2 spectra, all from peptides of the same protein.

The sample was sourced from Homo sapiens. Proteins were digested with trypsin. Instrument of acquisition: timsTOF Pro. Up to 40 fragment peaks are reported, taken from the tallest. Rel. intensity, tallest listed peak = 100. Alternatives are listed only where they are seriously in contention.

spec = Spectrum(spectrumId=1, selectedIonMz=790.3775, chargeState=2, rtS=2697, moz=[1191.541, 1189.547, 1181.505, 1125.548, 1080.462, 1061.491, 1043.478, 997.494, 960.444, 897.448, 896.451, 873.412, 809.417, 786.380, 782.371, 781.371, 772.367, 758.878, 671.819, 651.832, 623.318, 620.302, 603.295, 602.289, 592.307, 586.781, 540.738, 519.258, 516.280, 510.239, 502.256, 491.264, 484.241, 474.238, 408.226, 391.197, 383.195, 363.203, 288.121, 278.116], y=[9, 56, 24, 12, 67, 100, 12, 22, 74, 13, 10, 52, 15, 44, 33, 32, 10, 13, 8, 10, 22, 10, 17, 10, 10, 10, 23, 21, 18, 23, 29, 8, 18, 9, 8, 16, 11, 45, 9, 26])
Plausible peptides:
* YGGLQTSSYLM[Oxidation]STR: 0.99
Matched peaks: b3 at 278.116 | y3 at 363.203 | b4 at 391.197 | a5 at 491.264 | y4 at 510.239 | b5 at 519.258 | a6 at 592.307 | b6-H2O at 602.289 | b6 at 620.302 | y5 at 623.318 | y12-NH3 2+ at 671.819 | precursor-H2O 2+ at 781.371 | y6 at 786.380 | y7-CH4SO at 809.417 | y7 at 873.412 | y8-CH4SO at 896.451 | y8 at 960.444 | y9-CH4SO at 997.494 | y9-H2O at 1043.478 | y9 at 1061.491 | y10-CH4SO at 1125.548 | y10 at 1189.547

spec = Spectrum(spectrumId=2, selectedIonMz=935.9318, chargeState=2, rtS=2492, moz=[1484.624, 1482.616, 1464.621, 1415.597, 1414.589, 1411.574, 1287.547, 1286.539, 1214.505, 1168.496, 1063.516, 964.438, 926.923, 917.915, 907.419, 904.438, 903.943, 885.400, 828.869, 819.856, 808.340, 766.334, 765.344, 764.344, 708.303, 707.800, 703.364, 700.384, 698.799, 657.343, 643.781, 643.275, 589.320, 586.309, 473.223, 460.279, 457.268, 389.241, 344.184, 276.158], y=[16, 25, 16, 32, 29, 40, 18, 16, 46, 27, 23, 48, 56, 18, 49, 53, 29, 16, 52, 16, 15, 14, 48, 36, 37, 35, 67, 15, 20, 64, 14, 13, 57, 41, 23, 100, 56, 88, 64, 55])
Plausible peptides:
* TLEIEAC[Trioxidation]RGM[Oxidation]NEALEK: 0.90
Matched peaks: y2 at 276.158 | b3 at 344.184 | y3 at 389.241 | b4 at 457.268 | y4 at 460.279 | b5 at 586.309 | y5 at 589.320 | y11 2+ at 643.275 | y11 2+ 13C at 643.781 | b6 at 657.343 | y12-H2O 2+ at 698.799 | y6 at 703.364 | y12 2+ at 707.800 | y12 2+ 13C at 708.303 | y13 2+ at 764.344 | b7 at 808.340 | y14-H2O 2+ at 819.856 | y14 2+ at 828.869 | y15 2+ at 885.400 | y8 at 907.419 | precursor-H2O 2+ at 926.923 | b8 at 964.438 | y9 at 1063.516 | b10 at 1168.496 | y10 at 1214.505 | b12 at 1411.574 | y12 at 1414.589 | y12 13C at 1415.597 | b13-H2O at 1464.621 | b13 at 1482.616

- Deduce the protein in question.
  Neurofilament light polypeptide (NEFL, P07196).

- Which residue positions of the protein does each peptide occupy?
  TLEIEACRGMNEALEK (316-331), YGGLQTSSYLMSTR (424-437).

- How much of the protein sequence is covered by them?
  They cover 6% of the protein, 30 of its 543 residues.